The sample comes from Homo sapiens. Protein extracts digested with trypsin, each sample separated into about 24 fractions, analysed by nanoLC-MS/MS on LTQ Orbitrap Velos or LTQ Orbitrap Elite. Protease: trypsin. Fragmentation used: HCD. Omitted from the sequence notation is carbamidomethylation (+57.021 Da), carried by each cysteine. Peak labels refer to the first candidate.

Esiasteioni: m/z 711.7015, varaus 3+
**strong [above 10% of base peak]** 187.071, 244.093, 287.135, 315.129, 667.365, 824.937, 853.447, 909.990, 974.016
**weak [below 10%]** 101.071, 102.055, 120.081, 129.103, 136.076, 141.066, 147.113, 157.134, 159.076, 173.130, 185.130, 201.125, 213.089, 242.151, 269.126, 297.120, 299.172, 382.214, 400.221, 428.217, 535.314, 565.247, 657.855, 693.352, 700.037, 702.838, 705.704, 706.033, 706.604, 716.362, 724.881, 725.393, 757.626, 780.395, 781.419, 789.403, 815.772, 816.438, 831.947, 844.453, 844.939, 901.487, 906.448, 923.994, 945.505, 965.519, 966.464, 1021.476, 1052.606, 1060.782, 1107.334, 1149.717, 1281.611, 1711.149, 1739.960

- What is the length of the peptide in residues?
  20 residues long.

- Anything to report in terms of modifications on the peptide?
  The answer is no.

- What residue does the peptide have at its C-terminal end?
  That is lysine (K).

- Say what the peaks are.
  102.055 (immonium E) | 129.103 (y1-H2O+) | 136.076 (immonium Y) | 147.113 (y1+) | 157.134 (AI-CO internal) | 159.076 (a2+) | 185.130 (AI internal) | 187.071 (b2+) | 201.125 (y2-NH3+) | 242.151 (GAI internal) | 244.093 (b3+) | 287.135 (a4+) | 297.120 (b4-H2O+) | 299.172 (GAIG internal) | 315.129 (b4+) | 400.221 (a5+) | 428.217 (b5+) | 535.314 (y9++) | 667.365 (y11++) | 705.704 (p-H2O+++) | 706.033 (p-NH3+++) | 716.362 (y12-NH3++) | 724.881 (y12++) | 781.419 (y13++) | 824.937 (y14++) | 844.939 (y15-NH3++) | 853.447 (y15++) | 909.990 (y16++) | 945.505 (y17++) | 974.016 (y18++)

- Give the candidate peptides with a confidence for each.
  GEGAIGSLDYTPEERRALAK
How sure: 0.99
Competing matches: n/a

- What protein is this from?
  Ubiquitin-conjugating enzyme E2 J1 (UBE2J1, Q9Y385), residues 123 to 142.

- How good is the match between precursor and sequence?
  Calc. m/z 711.7027, error -1.7 ppm.